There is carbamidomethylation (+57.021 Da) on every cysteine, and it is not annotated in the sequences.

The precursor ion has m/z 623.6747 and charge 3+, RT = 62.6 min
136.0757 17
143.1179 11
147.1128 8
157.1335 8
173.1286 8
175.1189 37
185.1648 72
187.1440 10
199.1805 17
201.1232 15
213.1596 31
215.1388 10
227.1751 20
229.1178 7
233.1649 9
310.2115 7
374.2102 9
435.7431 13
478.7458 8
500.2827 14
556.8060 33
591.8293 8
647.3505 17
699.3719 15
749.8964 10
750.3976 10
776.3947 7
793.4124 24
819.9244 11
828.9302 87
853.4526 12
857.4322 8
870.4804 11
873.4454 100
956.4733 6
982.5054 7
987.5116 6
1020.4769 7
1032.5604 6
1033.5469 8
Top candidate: VIASTGLDLEPEELARR
How sure: secure, 99%
PTMs: none; Elemental formula: C80H137N23O28; Calculated monoisotopic mass: 1868.0003 Da; Mass error: +1.0 ppm; Backbone bonds with an ion: 7 of 16; Measured neutral mass: 1868.002 Da
Peaks accounted for:
175.1189 → y1
185.1648 → a2
201.1232 → internal LD-CO
213.1596 → b2
229.1178 → internal LD
435.7431 → y7++
556.8060 → y9++
699.3719 → y12++
749.8964 → y13++
750.3976 → y13++ isotope
793.4124 → y14++
819.9244 → y15-H2O++
828.9302 → y15++
853.4526 → y7-NH3

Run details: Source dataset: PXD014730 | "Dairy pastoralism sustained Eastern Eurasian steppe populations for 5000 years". Sample details: organism: Homo sapiens (ancient); material: dental calculus; extract: demineralized, SP3 protein extraction. Proteins were cut into peptides with trypsin. Instrument used: Q Exactive.